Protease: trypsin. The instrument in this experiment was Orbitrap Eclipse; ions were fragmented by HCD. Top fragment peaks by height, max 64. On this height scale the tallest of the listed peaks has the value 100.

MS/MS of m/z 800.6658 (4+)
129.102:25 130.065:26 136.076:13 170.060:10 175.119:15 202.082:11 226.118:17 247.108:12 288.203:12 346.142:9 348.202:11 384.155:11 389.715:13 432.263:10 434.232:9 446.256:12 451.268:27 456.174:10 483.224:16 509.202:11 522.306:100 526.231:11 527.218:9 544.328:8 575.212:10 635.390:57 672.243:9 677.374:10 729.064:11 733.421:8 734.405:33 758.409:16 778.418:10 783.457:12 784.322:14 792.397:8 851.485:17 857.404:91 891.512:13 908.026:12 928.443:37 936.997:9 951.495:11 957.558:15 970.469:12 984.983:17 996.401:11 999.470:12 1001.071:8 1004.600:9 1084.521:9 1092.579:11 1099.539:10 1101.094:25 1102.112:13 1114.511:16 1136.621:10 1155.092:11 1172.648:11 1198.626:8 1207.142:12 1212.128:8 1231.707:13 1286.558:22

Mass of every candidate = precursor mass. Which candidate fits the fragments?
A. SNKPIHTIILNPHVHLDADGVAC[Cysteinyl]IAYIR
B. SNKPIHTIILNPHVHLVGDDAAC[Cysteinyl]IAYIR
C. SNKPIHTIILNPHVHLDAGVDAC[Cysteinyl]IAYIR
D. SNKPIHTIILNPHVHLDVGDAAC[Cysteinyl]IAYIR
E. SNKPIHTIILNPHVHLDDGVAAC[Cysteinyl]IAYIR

(B)
Matches among the b and y ions: 23 for A, 27 for B, 22 for C, 25 for D and 24 for E.

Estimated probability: 90%
Fragment assignments:
- 175.119: y1 +R
- 288.203: y2 +I
- 451.268: y3 +Y
- 522.306: y4 +A
- 635.390: y5 +I
- 857.404: y6 +C[Cysteinyl]
- 928.443: y7 +A
- 999.470: y8 +A
- 1114.511: y9 +D
- 1286.558: y11 +GD
- 984.983: y17++
- 1155.092: y20++ +ILN
- 202.082: b2 +SN
- 677.374: b6
- 778.418: b7 +T
- 389.715: b7++
- 891.512: b8 +I
- 446.256: b8++
- 1004.600: b9 +I
- 1231.707: b11 +LN
- 733.421: b13++ +PH
- 851.485: b15++ +VH
- 908.026: b16++ +L
- 957.558: b17++ +V
- 1101.094: b20++ +GDD
- 734.405: b20+++
- 1136.621: b21++ +A
- 1092.579: b20-NH3++
- 348.202: PIH internal
- 136.076: Imm-Y